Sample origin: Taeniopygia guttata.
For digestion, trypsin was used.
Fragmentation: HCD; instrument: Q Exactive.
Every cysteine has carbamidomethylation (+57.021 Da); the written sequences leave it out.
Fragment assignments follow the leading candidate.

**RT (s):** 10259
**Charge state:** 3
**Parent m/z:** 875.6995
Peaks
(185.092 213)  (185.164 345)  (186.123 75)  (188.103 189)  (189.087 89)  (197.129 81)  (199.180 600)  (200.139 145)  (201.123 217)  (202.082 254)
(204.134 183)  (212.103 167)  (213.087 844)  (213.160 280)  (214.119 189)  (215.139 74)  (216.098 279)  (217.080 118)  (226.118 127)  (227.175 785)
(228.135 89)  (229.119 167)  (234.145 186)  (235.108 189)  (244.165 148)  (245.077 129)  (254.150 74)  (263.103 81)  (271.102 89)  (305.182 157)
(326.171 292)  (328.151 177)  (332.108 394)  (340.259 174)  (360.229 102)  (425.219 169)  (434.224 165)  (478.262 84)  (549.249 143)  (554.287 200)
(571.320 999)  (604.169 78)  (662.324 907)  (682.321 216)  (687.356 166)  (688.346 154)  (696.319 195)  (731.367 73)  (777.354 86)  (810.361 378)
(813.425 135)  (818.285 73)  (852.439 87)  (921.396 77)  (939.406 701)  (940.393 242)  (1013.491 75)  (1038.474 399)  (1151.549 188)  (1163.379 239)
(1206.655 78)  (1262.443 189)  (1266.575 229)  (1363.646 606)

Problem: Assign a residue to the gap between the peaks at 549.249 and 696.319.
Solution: gap=147.070; residue=phenylalanine (F); residue mass=147.068

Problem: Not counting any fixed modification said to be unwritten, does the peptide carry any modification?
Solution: No, none.

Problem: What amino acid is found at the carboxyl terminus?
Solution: K, lysine.

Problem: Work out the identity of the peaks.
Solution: 234.145 (y2+); 305.182 (y3+); 434.224 (y4+); 549.249 (y5+); 696.319 (y6+); 810.361 (y7+); 939.406 (y8+); 1038.474 (y9+); 1151.549 (y10+); 1266.575 (y11+); 1363.646 (y12+); 682.321 (y12++); 217.080 (b2+); 332.108 (b3+); 1163.379 (b10+); 1262.443 (b11+); 921.396 (y8-H2O+); 189.087 (a2+); 326.171 (int(PDL))

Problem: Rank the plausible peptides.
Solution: SEDIDEEDDDVPDLVENFDEASK - 99%

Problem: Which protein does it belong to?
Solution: Transcription factor BTF3 (BTF3L4, A0A674GRE0), residues 158 to 180; the same sequence is also encoded elsewhere (other genes: 1).

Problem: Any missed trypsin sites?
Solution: None present.